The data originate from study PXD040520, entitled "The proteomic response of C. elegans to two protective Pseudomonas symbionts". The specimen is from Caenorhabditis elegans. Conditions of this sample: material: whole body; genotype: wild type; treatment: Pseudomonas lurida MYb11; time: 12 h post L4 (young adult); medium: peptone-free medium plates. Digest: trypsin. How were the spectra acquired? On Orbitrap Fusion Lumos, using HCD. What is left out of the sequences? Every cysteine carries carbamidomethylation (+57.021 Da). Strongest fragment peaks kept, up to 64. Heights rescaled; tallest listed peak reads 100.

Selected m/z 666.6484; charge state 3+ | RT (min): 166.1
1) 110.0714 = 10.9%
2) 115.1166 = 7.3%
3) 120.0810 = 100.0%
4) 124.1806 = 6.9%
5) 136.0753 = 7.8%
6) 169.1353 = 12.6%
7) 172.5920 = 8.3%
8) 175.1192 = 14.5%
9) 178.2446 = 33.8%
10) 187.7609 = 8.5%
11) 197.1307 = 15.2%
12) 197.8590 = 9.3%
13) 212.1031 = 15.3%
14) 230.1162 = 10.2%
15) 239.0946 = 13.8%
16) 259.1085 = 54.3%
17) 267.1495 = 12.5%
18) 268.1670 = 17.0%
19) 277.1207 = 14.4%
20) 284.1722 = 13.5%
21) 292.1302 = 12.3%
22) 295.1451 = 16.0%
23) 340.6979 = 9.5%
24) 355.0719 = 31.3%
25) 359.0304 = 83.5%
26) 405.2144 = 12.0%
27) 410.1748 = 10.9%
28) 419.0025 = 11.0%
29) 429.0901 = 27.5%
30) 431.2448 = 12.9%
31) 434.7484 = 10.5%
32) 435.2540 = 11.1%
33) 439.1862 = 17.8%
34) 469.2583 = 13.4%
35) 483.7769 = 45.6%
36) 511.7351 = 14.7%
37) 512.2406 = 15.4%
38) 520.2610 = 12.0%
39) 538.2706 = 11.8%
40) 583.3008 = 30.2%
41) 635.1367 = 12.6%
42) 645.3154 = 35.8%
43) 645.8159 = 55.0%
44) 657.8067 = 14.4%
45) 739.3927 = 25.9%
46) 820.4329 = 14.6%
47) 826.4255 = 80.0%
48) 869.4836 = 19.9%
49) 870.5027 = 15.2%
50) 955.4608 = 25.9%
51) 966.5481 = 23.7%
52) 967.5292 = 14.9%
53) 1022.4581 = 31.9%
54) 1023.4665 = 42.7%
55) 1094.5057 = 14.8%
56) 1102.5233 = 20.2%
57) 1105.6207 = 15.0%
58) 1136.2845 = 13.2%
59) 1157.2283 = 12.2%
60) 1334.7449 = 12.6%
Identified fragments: 175.1192 y1 +R | 469.2583 y3 +FF | 583.3008 y4 +N | 739.3927 y6 +GV | 826.4255 y7 +S | 955.4608 y8 +E | 1102.5233 y9 +F | 292.1302 b3 +FGS | 538.2706 b5 +FV | 520.2610 b5-H2O | 120.0810 imm. F
Sequences that fit:
1. FGSFVFPNFESGVNFFR | good, 90%
PTMs: none
Matched intensity: 27%
Backbone bonds with an ion: 9 of 16
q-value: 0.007
Species: Caenorhabditis elegans
Neutral mass: 1996.923 Da